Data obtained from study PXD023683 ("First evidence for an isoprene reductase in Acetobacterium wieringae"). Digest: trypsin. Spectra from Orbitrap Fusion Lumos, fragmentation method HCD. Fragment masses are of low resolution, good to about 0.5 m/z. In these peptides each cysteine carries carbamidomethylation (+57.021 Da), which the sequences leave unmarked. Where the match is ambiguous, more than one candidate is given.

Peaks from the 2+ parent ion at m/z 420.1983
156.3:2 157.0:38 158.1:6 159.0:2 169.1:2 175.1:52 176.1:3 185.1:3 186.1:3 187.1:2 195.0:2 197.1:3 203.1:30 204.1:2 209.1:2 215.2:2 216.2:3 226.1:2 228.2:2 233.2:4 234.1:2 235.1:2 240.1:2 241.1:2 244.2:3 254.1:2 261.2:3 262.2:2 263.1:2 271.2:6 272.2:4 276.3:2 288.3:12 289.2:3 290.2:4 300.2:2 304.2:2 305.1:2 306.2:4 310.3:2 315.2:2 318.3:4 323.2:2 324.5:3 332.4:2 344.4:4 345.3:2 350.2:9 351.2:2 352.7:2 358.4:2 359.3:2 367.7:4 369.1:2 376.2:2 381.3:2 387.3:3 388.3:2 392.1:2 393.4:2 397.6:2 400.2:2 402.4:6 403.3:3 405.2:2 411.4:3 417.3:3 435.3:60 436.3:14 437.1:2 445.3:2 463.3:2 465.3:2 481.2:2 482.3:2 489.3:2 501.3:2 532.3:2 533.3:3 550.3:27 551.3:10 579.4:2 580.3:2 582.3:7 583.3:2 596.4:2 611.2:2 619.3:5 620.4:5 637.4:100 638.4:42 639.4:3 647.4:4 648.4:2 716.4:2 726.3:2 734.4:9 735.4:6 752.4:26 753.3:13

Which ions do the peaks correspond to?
[(288.3, "y_2 +IR"), (435.3, "y_3 +F"), (550.3, "y_4 +D"), (637.4, "y_5 +S"), (752.4, "y_6 +D"), (203.1, "b_2 +SD"), (290.2, "b_3 +S"), (157.0, "y_1-18"), (271.2, "y_2-17"), (417.3, "y_3-18"), (533.3, "y_4-17"), (619.3, "y_5-18"), (620.4, "y_5-17"), (734.4, "y_6-18"), (185.1, "b_2-18"), (647.4, "b_6-18"), (175.1, "y_1 or a_2"), (436.3, "y_3 isotope"), (551.3, "y_4 isotope"), (638.4, "y_5 isotope"), (648.4, "b_6-18 isotope"), (753.3, "y_6 isotope")]

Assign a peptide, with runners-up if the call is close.
SDSDFIR
Posterior probability: 99%

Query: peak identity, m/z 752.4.
m/z 752.4 is assigned as y_6, that is, the last 6 residues (DSDFIR), charge 1+.

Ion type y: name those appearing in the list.
y2, y3, y4, y5 and y6.

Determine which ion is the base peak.
Assignment for m/z 637.4: y_5, i.e. the last 5 residues (SDFIR), charge 1+.

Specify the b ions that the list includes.
b2 and b3.